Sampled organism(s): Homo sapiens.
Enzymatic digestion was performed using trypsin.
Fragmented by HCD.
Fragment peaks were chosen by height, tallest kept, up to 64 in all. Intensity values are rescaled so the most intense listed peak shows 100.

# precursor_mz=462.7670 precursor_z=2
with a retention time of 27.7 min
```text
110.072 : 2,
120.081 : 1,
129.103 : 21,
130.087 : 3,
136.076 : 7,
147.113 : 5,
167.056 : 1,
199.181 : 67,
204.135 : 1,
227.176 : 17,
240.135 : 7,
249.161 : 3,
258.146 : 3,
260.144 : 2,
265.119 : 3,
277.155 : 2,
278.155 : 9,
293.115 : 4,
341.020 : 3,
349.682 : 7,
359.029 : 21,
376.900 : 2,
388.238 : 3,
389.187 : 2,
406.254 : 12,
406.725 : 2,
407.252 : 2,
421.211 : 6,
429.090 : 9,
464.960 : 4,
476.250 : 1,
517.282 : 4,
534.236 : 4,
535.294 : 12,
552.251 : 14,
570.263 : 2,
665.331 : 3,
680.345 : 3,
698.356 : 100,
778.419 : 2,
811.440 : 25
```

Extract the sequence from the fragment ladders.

The 2+ precursor at m/z 462.7670 corresponds to a neutral mass of 923.519 Da.

y ladder, read from the C-terminal end, beginning with water plus a proton (19.018):
y1 147.113: +128.095 = K
y2 278.155: +131.042 = M
y3 406.254: +128.099 = K
y4 535.294: +129.040 = E
y5 698.356: +163.062 = Y
y6 811.440: +113.084 = L/I
From the end of the y ladder to the whole peptide (MH+): 113.09 = L/I

b ladder, starting at 1.007 for a proton, read from the N-terminus:
b2 227.176: +226.169 = possibly L/I + L/I
b? 778.419: +551.243 = a gap, left open
(MH+ - H2O) less the final b ion: 128.10 = K

The matching peptide is LLYEKMK; 923.515 Da is its calculated mass. The mass differences alone cannot distinguish L from I.

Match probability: 99%
Assigned peaks: [(129.103, "y_1-H2O"), (130.087, "y_1-NH3"), (136.076, "Y immonium"), (147.113, "y_1"), (199.181, "a_2"), (227.176, "b_2"), (240.135, "int(EK-H2O)"), (249.161, "int(LY-CO)"), (258.146, "int(EK)"), (260.144, "y_2-H2O"), (265.119, "int(YE-CO)"), (277.155, "int(LY)"), (278.155, "y_2"), (293.115, "int(YE)"), (349.682, "y_5++"), (388.238, "y_3-H2O"), (389.187, "int(EKM)"), (406.254, "y_3"), (421.211, "int(YEK)"), (517.282, "y_4-H2O"), (535.294, "y_4"), (552.251, "int(YEKM)"), (680.345, "y_5-H2O"), (698.356, "y_5"), (778.419, "b_6"), (811.440, "y_6")]